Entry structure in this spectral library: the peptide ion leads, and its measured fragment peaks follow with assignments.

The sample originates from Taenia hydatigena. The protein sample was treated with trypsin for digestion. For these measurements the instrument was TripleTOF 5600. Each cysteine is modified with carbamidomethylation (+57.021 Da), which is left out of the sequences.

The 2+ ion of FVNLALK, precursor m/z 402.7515
120.083	52	imm. F
129.102	7	y1-H2O
147.113	6	y1
159.114	13	?
175.119	5	?
200.140	6	internal NL-CO
219.150	47	a2
228.134	12	internal NL
229.151	3	?
241.171	6	?
244.168	3	?
247.147	27	b2
260.194	7	y2
260.212	4	?
271.182	7	?
282.151	3	?
288.203	5	?
294.182	4	?
299.172	18	internal NLA
327.200	6	internal VNL
331.227	5	?
331.244	10	?
332.236	1	?
341.219	8	?
342.228	5	?
361.181	3	b3
361.201	4	?
396.540	3	?
398.241	4	internal VNLA
412.242	7	?
422.259	4	?
444.317	8	y4
458.770	3	?
474.272	4	b4
502.332	4	?
505.242	3	?
509.771	5	?
510.275	21	?
518.313	7	?
519.302	10	?
541.333	9	y5-NH3
542.308	2	?
558.249	3	?
558.359	100	y5
559.375	10	?
569.329	5	?
657.408	7	?
657.430	39	y6
658.388	4	b6
668.404	2	?
742.448	1	?
784.436	2	?
785.429	3	?
785.473	1	?
787.448	2	?
787.459	4	?
803.577	7	?
804.499	97	p
1020.624	4	?
1101.650	4	?
Confidence: confident